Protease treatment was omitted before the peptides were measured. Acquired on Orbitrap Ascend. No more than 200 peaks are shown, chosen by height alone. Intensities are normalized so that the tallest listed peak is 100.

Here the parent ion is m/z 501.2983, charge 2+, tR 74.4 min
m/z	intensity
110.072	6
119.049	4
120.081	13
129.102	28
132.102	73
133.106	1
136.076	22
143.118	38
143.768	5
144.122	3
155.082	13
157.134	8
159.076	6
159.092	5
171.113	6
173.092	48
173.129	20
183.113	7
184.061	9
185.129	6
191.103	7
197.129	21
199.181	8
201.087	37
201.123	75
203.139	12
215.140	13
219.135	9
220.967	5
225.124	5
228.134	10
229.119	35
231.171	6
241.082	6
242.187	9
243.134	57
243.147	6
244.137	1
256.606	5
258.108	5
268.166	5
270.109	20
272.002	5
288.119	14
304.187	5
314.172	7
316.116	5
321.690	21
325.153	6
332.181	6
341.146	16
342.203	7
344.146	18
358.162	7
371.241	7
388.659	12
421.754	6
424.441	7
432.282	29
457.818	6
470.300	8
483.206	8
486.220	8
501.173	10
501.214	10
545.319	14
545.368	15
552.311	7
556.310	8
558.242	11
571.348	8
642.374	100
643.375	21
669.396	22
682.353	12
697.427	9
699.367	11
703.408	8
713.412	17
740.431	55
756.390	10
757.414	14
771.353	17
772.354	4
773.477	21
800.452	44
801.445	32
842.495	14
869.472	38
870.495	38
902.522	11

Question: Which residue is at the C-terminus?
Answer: Residue: leucine or isoleucine (L/I).

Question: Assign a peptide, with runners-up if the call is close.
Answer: VEDLIKTAI (confidence 0.99)

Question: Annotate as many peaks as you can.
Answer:
a2 201.12
y1 132.10
b8 870.50
b2 229.12
y4 432.28
y7 773.48
b3 344.15
y5 545.37
a8 842.50
y2 203.14
y8 902.52
DLIK internal 470.30
EDL internal 358.16
DLI internal 342.20
y2-H2O 185.13
y3 304.19
y1 M+1 133.11

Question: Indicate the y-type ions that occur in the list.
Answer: y1, y2, y3, y4, y5, y7 and y8.

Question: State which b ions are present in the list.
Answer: b2, b3 and b8.